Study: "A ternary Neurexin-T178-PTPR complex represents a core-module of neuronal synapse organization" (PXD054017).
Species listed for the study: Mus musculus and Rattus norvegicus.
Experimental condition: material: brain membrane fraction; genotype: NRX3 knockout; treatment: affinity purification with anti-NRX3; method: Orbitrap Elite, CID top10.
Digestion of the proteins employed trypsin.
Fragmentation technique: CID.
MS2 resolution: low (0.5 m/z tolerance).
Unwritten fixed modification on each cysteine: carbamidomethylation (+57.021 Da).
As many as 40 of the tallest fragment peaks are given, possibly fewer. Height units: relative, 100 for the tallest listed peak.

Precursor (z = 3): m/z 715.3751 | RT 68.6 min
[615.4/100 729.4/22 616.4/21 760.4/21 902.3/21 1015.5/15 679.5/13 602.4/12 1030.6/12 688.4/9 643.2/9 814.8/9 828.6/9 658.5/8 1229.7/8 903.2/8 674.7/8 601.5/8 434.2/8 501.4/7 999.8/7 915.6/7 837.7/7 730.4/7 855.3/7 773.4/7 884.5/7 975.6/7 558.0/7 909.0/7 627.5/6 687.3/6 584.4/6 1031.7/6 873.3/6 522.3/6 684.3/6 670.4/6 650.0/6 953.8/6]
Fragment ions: 1229.7: y10 | 615.4: y10(2+) | 729.4: b6 | 828.6: b7 +V | 915.6: b8 +S | 650.0: y11-H2O(2+) | 730.4: b6 M+1
Leading candidate: QETEQLVSNLKEENT(fo)LLK
Estimated confidence: speculative, 25%
Other possibilities: QETEQLVSNLK(fo)EENTLLK (speculative, 5%); QETEQLVS(fo)NLKEENTLLK (speculative, 5%)
These differ only in where the modification sits.
Measured neutral mass: 2143.103 Da